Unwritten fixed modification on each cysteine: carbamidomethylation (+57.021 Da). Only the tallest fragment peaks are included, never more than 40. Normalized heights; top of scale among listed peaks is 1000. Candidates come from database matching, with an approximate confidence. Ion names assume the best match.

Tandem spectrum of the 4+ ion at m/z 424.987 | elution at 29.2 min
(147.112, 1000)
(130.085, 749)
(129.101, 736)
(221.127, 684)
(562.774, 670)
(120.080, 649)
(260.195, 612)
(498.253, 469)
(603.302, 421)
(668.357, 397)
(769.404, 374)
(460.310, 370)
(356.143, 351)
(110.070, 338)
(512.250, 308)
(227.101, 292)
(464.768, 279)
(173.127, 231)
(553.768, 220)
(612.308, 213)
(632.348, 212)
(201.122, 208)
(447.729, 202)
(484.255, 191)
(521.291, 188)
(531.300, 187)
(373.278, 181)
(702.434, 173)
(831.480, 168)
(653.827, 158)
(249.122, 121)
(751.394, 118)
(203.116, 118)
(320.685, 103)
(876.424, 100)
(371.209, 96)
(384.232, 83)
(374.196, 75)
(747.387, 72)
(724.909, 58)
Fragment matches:
147.112 → y1
260.195 → y2
373.278 → y3
460.310 → y4
702.434 → y6
831.480 → y7
464.768 → y8^2+
724.909 → y12^2+
249.122 → b2
632.348 → b5
769.404 → b6
498.253 → b8^2+
562.774 → b9^2+
129.101 → y1-H2O
130.085 → y1-NH3
751.394 → b6-H2O
553.768 → b9-H2O^2+
653.827 → b11-H2O^2+
221.127 → a2
173.127 → int LS-CO
201.122 → int LS
227.101 → int PE
356.143 → int PEE
384.232 → int NIR
521.291 → int NIRH
531.300 → int FNIR
110.070 → imm(H)
120.080 → imm(F)
Potential peptides:
1. TFNIRHPEELSLLK, 99%
Monoisotopic mass: 1695.9308 Da | Cleavages seen: 10 of 13 | Source protein: Fermitin family homolog 2 (FERMT2, Q96AC1) | Measured neutral mass: 1695.919 Da | Order not fixed by the main ion series: T1-F2, N3-R5

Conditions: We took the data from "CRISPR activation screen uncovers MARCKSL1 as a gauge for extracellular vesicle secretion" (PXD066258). This sample is of Homo sapiens origin. Protein digestion was performed with trypsin. How were the ions fragmented? By HCD.